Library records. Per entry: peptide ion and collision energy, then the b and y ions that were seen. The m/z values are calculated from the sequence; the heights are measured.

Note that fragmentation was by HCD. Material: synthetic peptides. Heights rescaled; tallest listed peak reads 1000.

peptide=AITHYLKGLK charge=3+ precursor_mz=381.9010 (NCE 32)
```
Mz=147.1128 | intensity=662 | ann=y1
Mz=159.1128 | intensity=8 | ann=y3^2+
Mz=185.1284 | intensity=181 | ann=b2
Mz=212.1212 | intensity=17 | ann=b4^2+
Mz=223.1603 | intensity=9 | ann=y4^2+
Mz=260.1969 | intensity=119 | ann=y2
Mz=286.1761 | intensity=8 | ann=b3
Mz=317.2183 | intensity=586 | ann=y3
Mz=361.2340 | intensity=22 | ann=y6^2+
Mz=423.2350 | intensity=47 | ann=b4
Mz=429.7634 | intensity=962 | ann=y7^2+
Mz=445.3133 | intensity=369 | ann=y4
Mz=480.2873 | intensity=583 | ann=y8^2+
Mz=499.2951 | intensity=6 | ann=b9^2+
Mz=536.8293 | intensity=61 | ann=y9^2+
Mz=558.3973 | intensity=362 | ann=y5
Mz=586.2984 | intensity=38 | ann=b5
Mz=699.3824 | intensity=10 | ann=b6
Mz=721.4607 | intensity=1000 | ann=y6
Mz=858.5196 | intensity=93 | ann=y7
Mz=959.5673 | intensity=21 | ann=y8
```

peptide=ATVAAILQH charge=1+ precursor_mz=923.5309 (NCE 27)
```
Mz=156.0768 | intensity=483 | ann=y1
Mz=272.1605 | intensity=59 | ann=b3
Mz=284.1353 | intensity=355 | ann=y2
Mz=343.1976 | intensity=262 | ann=b4
Mz=397.2194 | intensity=942 | ann=y3
Mz=414.2347 | intensity=952 | ann=b5
Mz=510.3035 | intensity=332 | ann=y4
Mz=527.3188 | intensity=1000 | ann=b6
Mz=581.3406 | intensity=292 | ann=y5
Mz=640.4028 | intensity=358 | ann=b7
Mz=652.3777 | intensity=204 | ann=y6
Mz=751.4461 | intensity=98 | ann=y7
Mz=768.4614 | intensity=245 | ann=b8
```

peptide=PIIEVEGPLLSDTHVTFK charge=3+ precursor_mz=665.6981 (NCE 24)
```
Mz=147.1128 | intensity=73 | ann=y1
Mz=211.1441 | intensity=1000 | ann=b2
Mz=294.1812 | intensity=84 | ann=y2
Mz=316.1818 | intensity=8 | ann=y5^2+
Mz=324.2282 | intensity=292 | ann=b3
Mz=366.7056 | intensity=64 | ann=y6^2+
Mz=395.2289 | intensity=182 | ann=y3
Mz=424.2191 | intensity=24 | ann=y7^2+
Mz=453.2708 | intensity=265 | ann=b4
Mz=467.7351 | intensity=170 | ann=y8^2+
Mz=494.2973 | intensity=76 | ann=y4
Mz=524.2771 | intensity=182 | ann=y9^2+
Mz=552.3392 | intensity=179 | ann=b5
Mz=629.3455 | intensity=171 | ann=y11^2+
Mz=631.3562 | intensity=68 | ann=y5
Mz=657.8563 | intensity=462 | ann=y12^2+
Mz=681.3818 | intensity=136 | ann=b6
Mz=722.3776 | intensity=337 | ann=y13^2+
Mz=732.4039 | intensity=87 | ann=y6
Mz=738.4033 | intensity=323 | ann=b7
Mz=751.3985 | intensity=42 | ann=b14^2+
Mz=771.9117 | intensity=298 | ann=y14^2+
Mz=800.9327 | intensity=34 | ann=b15^2+
Mz=835.4560 | intensity=19 | ann=b8
Mz=836.4330 | intensity=399 | ann=y15^2+
Mz=847.4308 | intensity=122 | ann=y7
Mz=892.9751 | intensity=996 | ann=y16^2+
Mz=924.9907 | intensity=7 | ann=b17^2+
Mz=934.4629 | intensity=488 | ann=y8
Mz=948.5400 | intensity=220 | ann=b9
Mz=949.5171 | intensity=166 | ann=y17^2+
Mz=1047.5470 | intensity=168 | ann=y9
Mz=1061.6241 | intensity=23 | ann=b10
Mz=1160.6310 | intensity=25 | ann=y10
Mz=1257.6837 | intensity=57 | ann=y11
Mz=1263.6831 | intensity=12 | ann=b12
Mz=1314.7052 | intensity=53 | ann=y12
Mz=1443.7478 | intensity=20 | ann=y13
```

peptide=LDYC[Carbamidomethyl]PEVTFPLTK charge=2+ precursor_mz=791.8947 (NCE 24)
```
Mz=147.1128 | intensity=13 | ann=y1
Mz=229.1183 | intensity=60 | ann=b2
Mz=248.1605 | intensity=24 | ann=y2
Mz=361.2445 | intensity=8 | ann=y3
Mz=392.1816 | intensity=147 | ann=b3
Mz=458.2973 | intensity=173 | ann=y4
Mz=516.2922 | intensity=85 | ann=y9^2+
Mz=552.2123 | intensity=192 | ann=b4
Mz=596.3076 | intensity=197 | ann=y10^2+
Mz=605.3657 | intensity=53 | ann=y5
Mz=649.2650 | intensity=12 | ann=b5
Mz=677.8392 | intensity=75 | ann=y11^2+
Mz=706.4134 | intensity=106 | ann=y6
Mz=735.3527 | intensity=7 | ann=y12^2+
Mz=778.3076 | intensity=12 | ann=b6
Mz=805.4818 | intensity=46 | ann=y7
Mz=877.3760 | intensity=22 | ann=b7
Mz=934.5244 | intensity=34 | ann=y8
Mz=978.4237 | intensity=10 | ann=b8
Mz=1031.5771 | intensity=1000 | ann=y9
Mz=1125.4921 | intensity=22 | ann=b9
Mz=1191.6078 | intensity=101 | ann=y10
Mz=1222.5449 | intensity=2 | ann=b10
Mz=1335.6289 | intensity=3 | ann=b11
Mz=1354.6711 | intensity=31 | ann=y11
Mz=1436.6766 | intensity=3 | ann=b12
Mz=1469.6981 | intensity=14 | ann=y12
```

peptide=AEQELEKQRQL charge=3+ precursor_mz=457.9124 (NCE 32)
```
Mz=132.1019 | intensity=46 | ann=y1
Mz=201.0870 | intensity=584 | ann=b2
Mz=260.1605 | intensity=43 | ann=y2
Mz=329.1456 | intensity=51 | ann=b3
Mz=336.7112 | intensity=207 | ann=y5^2+
Mz=401.2325 | intensity=207 | ann=y6^2+
Mz=416.2616 | intensity=326 | ann=y3
Mz=457.7745 | intensity=455 | ann=y7^2+
Mz=458.1881 | intensity=16 | ann=b4
Mz=522.2958 | intensity=506 | ann=y8^2+
Mz=544.3202 | intensity=744 | ann=y4
Mz=586.3251 | intensity=1000 | ann=y9^2+
Mz=650.8464 | intensity=712 | ann=y10^2+
Mz=672.4152 | intensity=663 | ann=y5
Mz=801.4577 | intensity=574 | ann=y6
Mz=914.5418 | intensity=428 | ann=y7
Mz=1043.5844 | intensity=159 | ann=y8
```

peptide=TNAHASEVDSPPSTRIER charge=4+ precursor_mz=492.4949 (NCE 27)
```
Mz=175.1190 | intensity=54 | ann=y1
Mz=216.0979 | intensity=45 | ann=b2
Mz=286.8312 | intensity=6 | ann=y7^3+
Mz=291.6352 | intensity=10 | ann=b6^2+
Mz=304.1616 | intensity=5 | ann=y2
Mz=319.1822 | intensity=184 | ann=y8^3+
Mz=348.1928 | intensity=27 | ann=y9^3+
Mz=356.1565 | intensity=65 | ann=b7^2+
Mz=381.2169 | intensity=7 | ann=y6^2+
Mz=405.6907 | intensity=35 | ann=b8^2+
Mz=424.1939 | intensity=35 | ann=b4
Mz=429.7432 | intensity=399 | ann=y7^2+
Mz=463.2041 | intensity=98 | ann=b9^2+
Mz=478.2696 | intensity=663 | ann=y8^2+
Mz=495.2310 | intensity=56 | ann=b5
Mz=506.7202 | intensity=26 | ann=b10^2+
Mz=521.7856 | intensity=843 | ann=y9^2+
Mz=555.2726 | intensity=23 | ann=b16^3+
Mz=560.9482 | intensity=28 | ann=y15^3+
Mz=579.2991 | intensity=1000 | ann=y10^2+
Mz=582.2631 | intensity=40 | ann=b6
Mz=584.6272 | intensity=76 | ann=y16^3+
Mz=622.6415 | intensity=76 | ann=y17^3+
Mz=628.8333 | intensity=141 | ann=y11^2+
Mz=693.3546 | intensity=25 | ann=y12^2+
Mz=711.3057 | intensity=331 | ann=b7
Mz=736.8706 | intensity=29 | ann=y13^2+
Mz=772.3892 | intensity=46 | ann=y14^2+
Mz=810.3741 | intensity=63 | ann=b8
Mz=925.4010 | intensity=51 | ann=b9
Mz=1012.4330 | intensity=23 | ann=b10
```

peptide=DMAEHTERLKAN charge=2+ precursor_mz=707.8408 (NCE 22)
```
Mz=247.0747 | intensity=33 | ann=b2
Mz=318.1118 | intensity=29 | ann=b3
Mz=332.1928 | intensity=57 | ann=y3
Mz=445.2769 | intensity=20 | ann=y4
Mz=447.1544 | intensity=33 | ann=b4
Mz=484.7672 | intensity=132 | ann=y8^2+
Mz=542.2480 | intensity=20 | ann=b9^2+
Mz=549.2885 | intensity=85 | ann=y9^2+
Mz=584.2133 | intensity=43 | ann=b5
Mz=584.8071 | intensity=152 | ann=y10^2+
Mz=601.3780 | intensity=41 | ann=y5
Mz=606.2955 | intensity=1000 | ann=b10^2+
Mz=641.8141 | intensity=795 | ann=b11^2+
Mz=650.3273 | intensity=356 | ann=y11^2+
Mz=730.4206 | intensity=43 | ann=y6
Mz=814.3036 | intensity=35 | ann=b7
Mz=831.4683 | intensity=96 | ann=y7
Mz=968.5272 | intensity=72 | ann=y8
Mz=970.4047 | intensity=27 | ann=b8
Mz=1083.4888 | intensity=41 | ann=b9
Mz=1097.5698 | intensity=21 | ann=y9
```